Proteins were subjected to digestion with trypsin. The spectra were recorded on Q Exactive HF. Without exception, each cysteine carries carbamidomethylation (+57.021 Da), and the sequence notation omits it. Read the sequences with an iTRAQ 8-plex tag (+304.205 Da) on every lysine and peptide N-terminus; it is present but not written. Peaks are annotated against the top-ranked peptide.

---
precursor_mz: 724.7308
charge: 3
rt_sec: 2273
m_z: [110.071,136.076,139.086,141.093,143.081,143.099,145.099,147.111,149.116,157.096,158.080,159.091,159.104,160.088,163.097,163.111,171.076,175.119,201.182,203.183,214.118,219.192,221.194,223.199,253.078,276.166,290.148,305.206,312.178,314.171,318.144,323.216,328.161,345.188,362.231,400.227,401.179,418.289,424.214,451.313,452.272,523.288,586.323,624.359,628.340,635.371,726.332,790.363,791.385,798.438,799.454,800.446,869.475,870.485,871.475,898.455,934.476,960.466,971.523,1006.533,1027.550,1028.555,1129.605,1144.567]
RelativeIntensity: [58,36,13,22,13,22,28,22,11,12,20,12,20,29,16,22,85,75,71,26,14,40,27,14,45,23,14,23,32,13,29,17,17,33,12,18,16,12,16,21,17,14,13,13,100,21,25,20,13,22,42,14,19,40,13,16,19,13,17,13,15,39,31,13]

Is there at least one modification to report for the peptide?
No, nothing to report.

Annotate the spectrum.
[(175.119, "y1 +R"), (312.178, "y2 +H"), (790.363, "y5 +WYE"), (960.466, "y7 +GI"), (362.231, "b1 +G"), (635.371, "b7(2+)"), (110.071, "imm. H"), (136.076, "imm. Y"), (159.091, "imm. W")]

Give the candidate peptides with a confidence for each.
GKFEAAGIWYEHR 99%

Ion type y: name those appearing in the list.
y1, y2, y5 and y7.